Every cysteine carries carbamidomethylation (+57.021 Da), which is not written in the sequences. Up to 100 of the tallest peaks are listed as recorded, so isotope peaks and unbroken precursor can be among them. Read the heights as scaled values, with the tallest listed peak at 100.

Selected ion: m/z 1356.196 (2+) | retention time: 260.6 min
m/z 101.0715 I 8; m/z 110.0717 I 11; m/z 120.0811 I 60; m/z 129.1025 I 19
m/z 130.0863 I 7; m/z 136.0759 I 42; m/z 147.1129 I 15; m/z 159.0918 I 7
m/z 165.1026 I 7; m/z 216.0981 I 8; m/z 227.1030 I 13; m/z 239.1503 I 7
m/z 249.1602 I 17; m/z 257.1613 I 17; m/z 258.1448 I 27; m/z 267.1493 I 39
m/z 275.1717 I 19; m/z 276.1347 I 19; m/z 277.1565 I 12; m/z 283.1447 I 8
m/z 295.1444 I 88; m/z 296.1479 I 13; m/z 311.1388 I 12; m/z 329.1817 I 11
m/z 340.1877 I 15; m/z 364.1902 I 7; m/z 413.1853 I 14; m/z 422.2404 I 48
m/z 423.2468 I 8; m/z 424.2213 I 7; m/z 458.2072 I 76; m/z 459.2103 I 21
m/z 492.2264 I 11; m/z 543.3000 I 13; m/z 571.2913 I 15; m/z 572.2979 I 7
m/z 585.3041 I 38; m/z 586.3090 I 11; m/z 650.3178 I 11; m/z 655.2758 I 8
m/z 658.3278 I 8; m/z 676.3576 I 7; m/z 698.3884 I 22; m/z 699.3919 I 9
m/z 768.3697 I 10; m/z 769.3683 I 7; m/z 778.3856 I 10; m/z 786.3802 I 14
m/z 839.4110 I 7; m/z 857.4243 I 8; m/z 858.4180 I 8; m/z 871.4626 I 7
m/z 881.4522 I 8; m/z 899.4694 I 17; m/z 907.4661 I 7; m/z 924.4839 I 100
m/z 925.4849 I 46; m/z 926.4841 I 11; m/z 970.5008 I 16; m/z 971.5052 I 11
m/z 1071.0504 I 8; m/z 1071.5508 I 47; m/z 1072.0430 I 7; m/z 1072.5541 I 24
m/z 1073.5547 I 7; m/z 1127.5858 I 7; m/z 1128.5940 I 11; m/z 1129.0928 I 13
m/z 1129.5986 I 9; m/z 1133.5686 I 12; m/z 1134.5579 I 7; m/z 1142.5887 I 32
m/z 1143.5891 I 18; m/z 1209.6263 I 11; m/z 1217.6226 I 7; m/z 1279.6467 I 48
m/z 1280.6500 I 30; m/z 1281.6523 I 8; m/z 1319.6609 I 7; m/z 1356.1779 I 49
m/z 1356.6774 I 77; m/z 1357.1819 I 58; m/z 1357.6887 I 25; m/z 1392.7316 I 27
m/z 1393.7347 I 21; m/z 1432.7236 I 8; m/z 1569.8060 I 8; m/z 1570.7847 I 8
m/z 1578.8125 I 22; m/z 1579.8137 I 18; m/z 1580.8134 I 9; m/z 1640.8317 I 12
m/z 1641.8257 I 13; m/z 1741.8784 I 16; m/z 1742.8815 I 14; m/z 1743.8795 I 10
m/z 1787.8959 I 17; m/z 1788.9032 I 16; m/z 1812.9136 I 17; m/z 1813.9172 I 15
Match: FFYISQLAYWLHAFPELYFQK
Match confidence: almost certain
Modified residues: none
Cleavages seen: 18 of 20
Species: Homo sapiens
Precursor neutral mass: 2710.377 Da
Order not shown by the fragments: P15-E16
Marked peaks:
immonium Q: 101.0715
immonium H: 110.0717
immonium F: 120.0811
y1-H2O: 129.1025
y1-NH3: 130.0863
immonium Y: 136.0759
y1: 147.1129
immonium W: 159.0918
internal SQ: 216.0981
internal PE: 227.1030
internal YI-CO: 249.1602
y2-H2O: 257.1613
y2-NH3: 258.1448
a2: 267.1493
y2: 275.1717
internal FQ: 276.1347
internal YI: 277.1565
internal FY-CO: 283.1447
b2: 295.1444
b2 iso1: 296.1479
internal FY: 311.1388
internal ISQ: 329.1817
internal PEL: 340.1877
internal YIS: 364.1902
y3: 422.2404
y3 iso1: 423.2468
internal FYI: 424.2213
b3: 458.2072
b3 iso1: 459.2103
a4: 543.3000
b4: 571.2913
b4 iso1: 572.2979
y4: 585.3041
y4 iso1: 586.3090
internal PELYF: 650.3178
b5: 658.3278
y5: 698.3884
y5 iso1: 699.3919
b6-H2O: 768.3697
b6-H2O iso1: 769.3683
b6: 786.3802
b7-H2O: 881.4522
b7: 899.4694
y7-NH3: 907.4661
y7: 924.4839
y7 iso1: 925.4849
y7 iso2: 926.4841
b8: 970.5008
b8 iso1: 971.5052
y17++: 1071.0504
y8: 1071.5508
y8 iso1: 1072.5541
y8 iso2: 1073.5547
y18++: 1127.5858
b9: 1133.5686
y9: 1142.5887
y9 iso1: 1143.5891
y10: 1279.6467
y10 iso1: 1280.6500
y10 iso2: 1281.6523
b10: 1319.6609
y11: 1392.7316
y11 iso1: 1393.7347
b11: 1432.7236
b12: 1569.8060
y12: 1578.8125
y12 iso1: 1579.8137
y12 iso2: 1580.8134
b13: 1640.8317
b13 iso1: 1641.8257
y13: 1741.8784
y13 iso1: 1742.8815
y13 iso2: 1743.8795
b14: 1787.8959
b14 iso1: 1788.9032
y14: 1812.9136
y14 iso1: 1813.9172

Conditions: The biological source of the sample is Homo sapiens. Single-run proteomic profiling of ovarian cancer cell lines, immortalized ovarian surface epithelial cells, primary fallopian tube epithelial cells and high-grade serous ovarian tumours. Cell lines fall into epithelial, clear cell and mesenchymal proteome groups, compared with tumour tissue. Conditions of this sample: material: cell line; strain: SNU119. The sample was digested using trypsin. The technique used to fragment the peptides was HCD.